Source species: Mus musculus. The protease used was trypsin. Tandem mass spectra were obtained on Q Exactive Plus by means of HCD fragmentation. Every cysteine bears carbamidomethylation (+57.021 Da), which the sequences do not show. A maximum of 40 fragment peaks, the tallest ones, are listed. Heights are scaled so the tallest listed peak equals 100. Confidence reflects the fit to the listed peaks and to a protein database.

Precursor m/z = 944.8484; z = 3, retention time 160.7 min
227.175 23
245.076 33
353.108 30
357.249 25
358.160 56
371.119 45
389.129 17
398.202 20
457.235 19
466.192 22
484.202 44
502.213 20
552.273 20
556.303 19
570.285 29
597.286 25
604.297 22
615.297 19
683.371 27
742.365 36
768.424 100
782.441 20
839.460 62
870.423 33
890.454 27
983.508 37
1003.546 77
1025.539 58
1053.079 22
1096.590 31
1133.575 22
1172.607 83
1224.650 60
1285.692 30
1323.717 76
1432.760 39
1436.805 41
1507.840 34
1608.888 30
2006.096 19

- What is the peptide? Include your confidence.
  1. EDGSIIIVPATQTAIVQLLQGEHMLR	99%

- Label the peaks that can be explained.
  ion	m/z
int. II	227.175
b2	245.076
b4-18	371.119
b4	389.129
int. PATQ	398.202
b5-18	484.202
b5	502.213
y4	556.303
int. PATQTA	570.285
b6-18	597.286
b6	615.297
y6	742.365
y7	870.423
y8	983.508
y18^2+	1003.546
y19^2+	1053.079
b11	1096.590
b12	1224.650
y11	1323.717
y12	1436.805
y13	1507.840
b16	1608.888
y18	2006.096
Looks chimeric with: EDLVFIFWAPENAPLK, 2+, precursor 945.00. Ions: y3 357.249, b3 358.160, b5 604.297, y7 768.424, y8 839.460, y9 1025.539, y10 1172.607, y11 1285.692, y12 1432.760